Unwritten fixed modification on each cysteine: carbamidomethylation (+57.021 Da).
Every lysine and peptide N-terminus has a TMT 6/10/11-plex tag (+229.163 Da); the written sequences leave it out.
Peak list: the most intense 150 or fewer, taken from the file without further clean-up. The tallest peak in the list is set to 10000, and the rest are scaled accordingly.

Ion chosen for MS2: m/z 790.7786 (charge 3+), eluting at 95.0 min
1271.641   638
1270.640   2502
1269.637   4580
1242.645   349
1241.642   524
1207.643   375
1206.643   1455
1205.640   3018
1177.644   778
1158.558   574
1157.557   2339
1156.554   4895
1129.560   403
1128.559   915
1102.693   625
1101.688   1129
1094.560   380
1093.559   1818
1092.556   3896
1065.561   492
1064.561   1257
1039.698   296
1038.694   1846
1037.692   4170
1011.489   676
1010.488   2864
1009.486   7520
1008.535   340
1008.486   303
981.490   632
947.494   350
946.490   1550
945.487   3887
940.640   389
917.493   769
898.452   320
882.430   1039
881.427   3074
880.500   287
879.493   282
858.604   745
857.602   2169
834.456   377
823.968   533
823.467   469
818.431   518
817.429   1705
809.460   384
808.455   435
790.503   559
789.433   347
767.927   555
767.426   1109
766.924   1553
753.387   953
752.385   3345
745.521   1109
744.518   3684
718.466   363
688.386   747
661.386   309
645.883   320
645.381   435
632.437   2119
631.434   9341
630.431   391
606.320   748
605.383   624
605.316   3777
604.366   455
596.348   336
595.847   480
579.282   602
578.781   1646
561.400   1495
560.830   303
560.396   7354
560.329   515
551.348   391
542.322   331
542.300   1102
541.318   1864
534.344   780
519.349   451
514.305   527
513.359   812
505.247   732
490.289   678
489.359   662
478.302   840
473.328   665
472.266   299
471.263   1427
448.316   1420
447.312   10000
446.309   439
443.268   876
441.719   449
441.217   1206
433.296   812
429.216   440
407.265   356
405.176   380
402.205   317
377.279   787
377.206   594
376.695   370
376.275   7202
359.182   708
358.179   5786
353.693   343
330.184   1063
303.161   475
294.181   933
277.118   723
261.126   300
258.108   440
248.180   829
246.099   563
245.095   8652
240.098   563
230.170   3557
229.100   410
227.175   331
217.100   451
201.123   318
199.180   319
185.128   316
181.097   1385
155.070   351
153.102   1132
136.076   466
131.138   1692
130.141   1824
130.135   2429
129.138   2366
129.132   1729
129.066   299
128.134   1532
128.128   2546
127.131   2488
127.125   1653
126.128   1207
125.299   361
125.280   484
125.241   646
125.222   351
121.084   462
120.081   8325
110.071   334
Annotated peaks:
imm(F): 120.08
imm(F)+i: 121.08
tag reporter: 126.13
tag reporter: 127.13
tag reporter: 127.13
tag reporter: 128.13
tag reporter: 128.13
tag reporter: 129.13
tag reporter: 129.14
tag reporter: 130.14
tag reporter: 130.14
tag reporter: 131.14
LA internal: 185.13
LL-CO internal: 199.18
PM(ox)-CO internal: 217.10
LL internal: 227.18
cleaved tag: 230.17
EQ-H2O internal: 240.10
PM(ox) internal: 245.10
PM(ox) internal+i: 246.10
EQ internal: 258.11
M(ox)L internal: 261.13
FE internal: 277.12
LPM(ox) internal: 358.18
LPM(ox) internal+i: 359.18
y1: 376.28
b1: 377.21
y1+i: 377.28
FEQ internal: 405.18
y2: 447.31
y2+i: 448.32
LPM(ox)L internal: 471.26
LPM(ox)L internal+i: 472.27
b2: 490.29
FLPM(ox) internal: 505.25
y8-CH4SO²⁺: 519.35
b3-CH4SO: 541.32
PM(ox)LLA internal: 542.30
b3-CH4SO+i: 542.32
y8²⁺: 551.35
y3: 560.40
y3+i: 561.40
b3: 605.32
b3+i: 606.32
y4: 631.43
y4+i: 632.44
b4-CH4SO: 688.39
y5: 744.52
y5+i: 745.52
b4: 752.39
b4+i: 753.39
b5-CH4SO: 817.43
b5-CH4SO+i: 818.43
y6: 857.60
y6+i: 858.60
b5: 881.43
b5+i: 882.43
y7-CH4SO: 940.64
b6-CH4SO: 945.49
b6-CH4SO+i: 946.49
b6-CH4SO+2i: 947.49
a6: 981.49
b6: 1009.49
b6+i: 1010.49
b6+2i: 1011.49
y8-CH4SO: 1037.69
y8-CH4SO+i: 1038.69
y8-CH4SO+2i: 1039.70
b7-CH4SO: 1092.56
b7-CH4SO+i: 1093.56
b7-CH4SO+2i: 1094.56
y8: 1101.69
y8+i: 1102.69
a7: 1128.56
a7+i: 1129.56
b7: 1156.55
b7+i: 1157.56
b7+2i: 1158.56
b8-CH4SO: 1205.64
b8-CH4SO+i: 1206.64
b8-CH4SO+2i: 1207.64
a8: 1241.64
a8+i: 1242.65
b8: 1269.64
b8+i: 1270.64
b8+2i: 1271.64
Candidate: M(ox)LDFEQFLPM(ox)LLAIAK, probability 99%
Formula: C105[13C]8H182N20[15N]2O28S2
Calculated mass: 2369.3144 Da
Mass error: -0.2 ppm
Matched intensity: 82%
Bonds covered: 14 of 15
Residues the ladder does not order: P9-M10

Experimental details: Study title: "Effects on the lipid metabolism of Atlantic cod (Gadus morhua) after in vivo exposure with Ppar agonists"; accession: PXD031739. This one is from Gadus morhua. Liver lysed in urea, trypsin digested, TMT 10-plex labelled, high-pH reversed-phase fractionated into 8 fractions, 2-hour nano-LC gradient, Q Exactive HF. Conditions of this sample: material: liver. For digestion, trypsin was used. For these spectra the fragmentation method was HCD.